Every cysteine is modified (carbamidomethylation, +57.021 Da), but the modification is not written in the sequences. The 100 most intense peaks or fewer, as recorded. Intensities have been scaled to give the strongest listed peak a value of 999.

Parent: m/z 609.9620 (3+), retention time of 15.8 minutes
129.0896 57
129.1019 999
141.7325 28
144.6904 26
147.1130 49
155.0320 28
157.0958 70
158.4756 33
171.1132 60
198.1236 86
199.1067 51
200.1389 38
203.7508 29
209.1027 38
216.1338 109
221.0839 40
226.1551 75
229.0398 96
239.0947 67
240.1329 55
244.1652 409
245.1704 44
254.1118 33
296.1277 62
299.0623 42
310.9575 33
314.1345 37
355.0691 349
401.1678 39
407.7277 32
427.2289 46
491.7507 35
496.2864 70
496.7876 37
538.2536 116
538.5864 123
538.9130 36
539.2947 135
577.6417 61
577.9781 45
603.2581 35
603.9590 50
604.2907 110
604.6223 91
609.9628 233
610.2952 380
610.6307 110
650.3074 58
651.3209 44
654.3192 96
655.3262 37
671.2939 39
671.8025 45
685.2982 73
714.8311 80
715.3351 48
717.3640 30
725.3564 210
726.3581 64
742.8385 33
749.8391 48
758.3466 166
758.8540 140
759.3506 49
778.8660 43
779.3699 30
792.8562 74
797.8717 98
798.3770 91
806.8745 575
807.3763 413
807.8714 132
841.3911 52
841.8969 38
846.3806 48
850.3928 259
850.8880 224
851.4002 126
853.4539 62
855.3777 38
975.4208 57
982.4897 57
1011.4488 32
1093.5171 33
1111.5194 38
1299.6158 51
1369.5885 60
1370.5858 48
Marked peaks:
147.11 → y1+ +K
244.17 → y2+ +P
539.29 → y5+ +GTH
654.32 → y6+ +N[+0.9840]
725.36 → y7+ +A
853.45 → y8+ +K
427.23 → y8++
982.49 → y9+ +E
491.75 → y9++
1111.52 → y10+ +E
1299.62 → y12+ +ST
650.31 → y12++
714.83 → y13++ +E
758.35 → y14++ +S
806.87 → y15++ +P
538.25 → y15+++
850.39 → y16++ +S
216.13 → b2+ +KS
157.10 → b3++ +P
846.38 → b8+
975.42 → b9+ +E
792.86 → b15++
841.39 → b16++ +P
129.10 → y1-H2O+
226.16 → y2-H2O+
1093.52 → y10-H2O+
749.84 → y14-NH3++
797.87 → y15-H2O++
198.12 → b2-H2O+
199.11 → b2-NH3+
603.96 → precursor-H2O+++
604.29 → precursor-NH3+++
609.96 → precursor+++
200.14 → internal-KA
314.13 → internal-PSE
401.17 → internal-SPSE
245.17 → y2+ M+1
538.59 → y15+++ M+1
604.62 → precursor-NH3+++ M+1
610.30 → precursor+++ M+1
610.63 → precursor+++ M+2
655.33 → y6+ M+1
715.34 → y13++ M+1
726.36 → y7+ M+1
758.85 → y14++ M+1
759.35 → y14++ M+2
798.38 → y15-H2O++ M+1
807.38 → y15++ M+1
807.87 → y15++ M+2
841.90 → b16++ M+1
850.89 → y16++ M+1
Ranking: {"KSPSESTEEKAN[+0.9840]GTHPK": 0.99}
Mods: deamidation on N12; Molecular formula: C75H122N22O31; Calculated mass: 1826.8646 Da; Precursor mass error: -0.3 ppm; Explained intensity: 77%; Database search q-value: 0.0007; Taxon: Homo sapiens; Stretches of unproven order: S6-T7, G13-H15

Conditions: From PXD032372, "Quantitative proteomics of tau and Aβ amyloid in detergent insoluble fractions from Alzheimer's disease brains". The sample was prepared from Homo sapiens. Experimental condition: material: frontal cortex; clinical group: Alzheimer's disease. Enzyme used for proteolysis: trypsin. MS/MS on Orbitrap Eclipse, fragmentation by HCD.